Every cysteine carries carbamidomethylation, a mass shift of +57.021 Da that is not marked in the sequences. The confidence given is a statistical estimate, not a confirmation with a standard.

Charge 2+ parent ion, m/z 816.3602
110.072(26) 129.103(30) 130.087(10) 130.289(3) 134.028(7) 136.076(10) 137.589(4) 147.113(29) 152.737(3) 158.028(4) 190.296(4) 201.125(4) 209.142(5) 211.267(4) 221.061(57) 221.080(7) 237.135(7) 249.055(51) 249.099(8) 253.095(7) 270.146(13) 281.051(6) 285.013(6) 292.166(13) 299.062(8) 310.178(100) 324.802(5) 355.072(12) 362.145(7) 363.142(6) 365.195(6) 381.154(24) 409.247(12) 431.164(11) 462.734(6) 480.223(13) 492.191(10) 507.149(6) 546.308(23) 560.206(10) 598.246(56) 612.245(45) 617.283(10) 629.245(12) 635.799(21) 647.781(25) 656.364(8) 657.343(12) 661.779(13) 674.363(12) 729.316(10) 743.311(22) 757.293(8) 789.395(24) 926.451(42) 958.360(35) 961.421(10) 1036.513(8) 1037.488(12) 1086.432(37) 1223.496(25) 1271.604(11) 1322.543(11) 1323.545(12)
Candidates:
* SCLSEQ(+0.98)HDQHVYK (confidence 98%)
PTMs: deamidation on Q6; Formula: C68H102N20O25S; Precursor mass error: +0.8 ppm; Matched intensity: 59%
Peak identities: y1 = 147.11, y2 = 310.18, y3 = 409.25, y4 = 546.31, y5 = 674.36, y6 = 789.40, y7 = 926.45, b8 = 958.36, b9 = 1086.43, b10 = 1223.50, b10++ = 612.25, b11 = 1322.54, b11++ = 661.78, b12++ = 743.31, y1-H2O = 129.10, y1-NH3 = 130.09, y2-H2O = 292.17, y5-NH3 = 657.34, y8-H2O = 1037.49, int LS = 201.13, int HV-CO = 209.14, int HV = 237.14, int HD = 253.10, int QHV = 365.20, int HDQ = 381.15, int DQHV = 480.22, H immonium = 110.07, Y immonium = 136.08, b11 iso1 = 1323.55

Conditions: This one is from Homo sapiens. Fragmentation method: HCD.